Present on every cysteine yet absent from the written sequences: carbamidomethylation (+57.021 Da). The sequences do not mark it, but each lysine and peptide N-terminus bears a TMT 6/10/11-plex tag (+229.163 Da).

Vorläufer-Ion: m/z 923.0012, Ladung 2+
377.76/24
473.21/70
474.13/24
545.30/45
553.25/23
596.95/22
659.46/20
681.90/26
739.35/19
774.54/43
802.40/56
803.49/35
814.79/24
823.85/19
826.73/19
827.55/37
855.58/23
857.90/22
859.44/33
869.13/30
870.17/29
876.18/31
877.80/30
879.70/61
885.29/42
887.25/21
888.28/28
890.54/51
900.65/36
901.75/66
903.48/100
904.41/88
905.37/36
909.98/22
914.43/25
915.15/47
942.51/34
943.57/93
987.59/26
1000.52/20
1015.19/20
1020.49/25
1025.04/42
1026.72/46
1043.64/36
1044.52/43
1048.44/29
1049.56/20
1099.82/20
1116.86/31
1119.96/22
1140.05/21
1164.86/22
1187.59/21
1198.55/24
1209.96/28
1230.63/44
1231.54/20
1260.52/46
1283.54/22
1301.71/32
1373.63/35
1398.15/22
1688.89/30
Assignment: EGEAWTPVCLPK [0.99]
Modified residues: only the fixed ones
Elemental formula: C78[13C]8H135N17[15N]2O23S
Precursor mass error: -1.6 ppm
Explained intensity: 21%
Bond coverage: 5 of 11
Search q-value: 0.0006
Measured neutral mass: 1843.988 Da
Identified fragments: 473.21 is y2+, 474.13 is y2+ iso1, 545.30 is b3+, 802.40 is b5+, 803.49 is b5+ iso1, 827.55 is y5-H2O+, 903.48 is b6+, 942.51 is y6+, 1000.52 is b7+, 1043.64 is y7+

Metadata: Taxon: Homo sapiens. Sample conditions: fraction: 5. enzyme=trypsin. Instrument: Orbitrap Fusion Lumos; fragmentation: CID. MS2 resolution: low (0.5 m/z tolerance).